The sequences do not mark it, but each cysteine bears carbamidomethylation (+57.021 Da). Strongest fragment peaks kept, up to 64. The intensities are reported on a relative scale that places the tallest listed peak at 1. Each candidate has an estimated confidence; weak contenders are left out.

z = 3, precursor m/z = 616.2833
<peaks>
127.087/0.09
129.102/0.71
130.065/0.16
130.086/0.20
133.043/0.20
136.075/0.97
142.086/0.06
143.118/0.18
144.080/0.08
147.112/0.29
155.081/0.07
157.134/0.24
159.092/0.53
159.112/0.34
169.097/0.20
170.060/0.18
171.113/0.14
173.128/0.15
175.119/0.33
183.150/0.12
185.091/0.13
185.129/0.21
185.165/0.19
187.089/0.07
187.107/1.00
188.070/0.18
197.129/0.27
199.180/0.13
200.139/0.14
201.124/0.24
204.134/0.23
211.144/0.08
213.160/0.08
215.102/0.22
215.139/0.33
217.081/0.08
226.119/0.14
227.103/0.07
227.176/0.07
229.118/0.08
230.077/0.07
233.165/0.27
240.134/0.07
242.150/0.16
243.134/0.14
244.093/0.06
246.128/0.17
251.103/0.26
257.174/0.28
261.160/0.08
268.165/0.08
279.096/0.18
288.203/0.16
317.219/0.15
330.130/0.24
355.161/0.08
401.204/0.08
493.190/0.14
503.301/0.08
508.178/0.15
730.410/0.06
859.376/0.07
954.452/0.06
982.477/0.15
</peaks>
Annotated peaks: 147.112 y1 +K | 204.134 y2 +G | 317.219 y3 +L | 159.112 y3++ | 503.301 y4 +W | 982.477 y8 | 215.102 b2 +DV | 330.130 b3 +D | 493.190 b4 +Y | 129.102 y1-H2O | 130.086 y1-NH3 | 187.107 a2 | 133.043 imm. C(cam) | 136.075 imm. Y | 159.092 imm. W
ID: DVDYVCISDNYWLGK (high)
Precursor error: +2.0 ppm
Explained intensity: 44%
Protein match: Cytosolic non-specific dipeptidase (CNDP2, Q96KP4)
Protein's organism: Homo sapiens
Measured neutral mass: 1845.828 Da
Stretches of unproven order: D1-V2, V5-I7, S8-Y11

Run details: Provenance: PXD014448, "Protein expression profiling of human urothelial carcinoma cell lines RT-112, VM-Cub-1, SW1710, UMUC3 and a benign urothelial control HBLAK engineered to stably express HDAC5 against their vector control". Material from Homo sapiens was analysed. The enzyme used for digestion was trypsin. For these measurements the instrument was Q Exactive and fragmentation was done by HCD.